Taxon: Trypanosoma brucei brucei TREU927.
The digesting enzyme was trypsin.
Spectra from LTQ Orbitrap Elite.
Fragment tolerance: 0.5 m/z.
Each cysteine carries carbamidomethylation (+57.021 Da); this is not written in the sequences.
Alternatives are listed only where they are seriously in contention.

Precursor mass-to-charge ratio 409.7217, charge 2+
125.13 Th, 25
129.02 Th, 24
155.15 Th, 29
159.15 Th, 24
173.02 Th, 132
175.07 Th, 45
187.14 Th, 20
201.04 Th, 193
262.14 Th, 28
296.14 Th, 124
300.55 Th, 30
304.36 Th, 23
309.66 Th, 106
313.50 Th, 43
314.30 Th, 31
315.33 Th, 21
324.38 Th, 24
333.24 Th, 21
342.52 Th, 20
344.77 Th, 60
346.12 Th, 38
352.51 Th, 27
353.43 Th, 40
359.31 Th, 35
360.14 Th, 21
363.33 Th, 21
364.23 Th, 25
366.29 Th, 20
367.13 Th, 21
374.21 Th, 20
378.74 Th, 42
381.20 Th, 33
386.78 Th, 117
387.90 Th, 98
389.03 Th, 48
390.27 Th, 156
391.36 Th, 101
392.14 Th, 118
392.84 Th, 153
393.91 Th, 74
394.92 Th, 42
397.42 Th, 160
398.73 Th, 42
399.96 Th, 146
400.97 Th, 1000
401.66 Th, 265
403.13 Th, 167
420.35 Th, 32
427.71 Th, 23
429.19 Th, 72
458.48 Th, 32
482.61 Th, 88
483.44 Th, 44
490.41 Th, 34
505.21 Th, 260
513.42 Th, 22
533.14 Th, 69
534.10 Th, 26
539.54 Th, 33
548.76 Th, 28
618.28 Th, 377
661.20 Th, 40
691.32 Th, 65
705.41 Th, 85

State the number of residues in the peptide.
It has 8 residues.

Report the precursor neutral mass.
817.429 Da. Working: subtract the proton mass 1.00728 from the m/z, then multiply by 2.

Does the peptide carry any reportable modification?
No.

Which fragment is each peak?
{"prec-H2O 2+": 400.97, "y6": 618.28, "prec-NH3 2+": 401.66, "y5": 505.21, "b2": 201.04, "y4": 390.27, "a2": 173.02, "b3-H2O": 296.14, "y6 2+": 309.66, "y7": 705.41, "b4": 429.19, "y1": 175.07, "y2": 262.14, "y3": 333.24}

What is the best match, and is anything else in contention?
LSLDGASR (99%)

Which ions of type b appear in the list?
b2 and b4.

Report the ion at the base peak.
m/z 400.97 represents prec-H2O 2+, namely the whole peptide after loss of water.

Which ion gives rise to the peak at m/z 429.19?
Ion: b4. m/z: 429.19. Corresponds to the first 4 residues (LSLD), charge 1+.

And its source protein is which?
Uncharacterized protein (Tb10.70.3940, Q38BP8), residues 642 to 649.